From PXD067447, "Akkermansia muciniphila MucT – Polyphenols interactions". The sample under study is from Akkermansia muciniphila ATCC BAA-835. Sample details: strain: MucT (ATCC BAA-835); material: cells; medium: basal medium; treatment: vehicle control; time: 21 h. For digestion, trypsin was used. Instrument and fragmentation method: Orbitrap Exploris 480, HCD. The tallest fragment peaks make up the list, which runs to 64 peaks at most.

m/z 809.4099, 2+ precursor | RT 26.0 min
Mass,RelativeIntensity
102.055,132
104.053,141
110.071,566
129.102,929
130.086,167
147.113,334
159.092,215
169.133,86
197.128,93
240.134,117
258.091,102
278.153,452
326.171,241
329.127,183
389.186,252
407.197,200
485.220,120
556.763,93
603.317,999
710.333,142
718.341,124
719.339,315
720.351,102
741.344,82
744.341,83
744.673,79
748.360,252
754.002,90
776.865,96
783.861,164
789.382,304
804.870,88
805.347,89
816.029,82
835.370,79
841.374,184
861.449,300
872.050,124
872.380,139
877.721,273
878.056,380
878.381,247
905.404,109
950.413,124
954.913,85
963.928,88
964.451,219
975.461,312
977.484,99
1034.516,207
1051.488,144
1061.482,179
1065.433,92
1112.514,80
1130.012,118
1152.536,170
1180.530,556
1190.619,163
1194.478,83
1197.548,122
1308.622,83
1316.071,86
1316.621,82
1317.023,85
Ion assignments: y1+ = 147.113 | y9+ = 1034.516 | y11+ = 1190.619 | b3+ = 258.091 | b4+ = 329.127 | b6+ = 485.220 | y1-H2O+ = 129.102 | y1-NH3+ = 130.086 | b9-H2O+ = 720.351 | b10-H2O+ = 835.370
Best candidate: (+26.02)-CGAAVGVGPDYLDRAK
Assignment confidence: unlikely, 35%
Other contenders: something else (likely, 65%)
Neutral mass: 1616.805 Da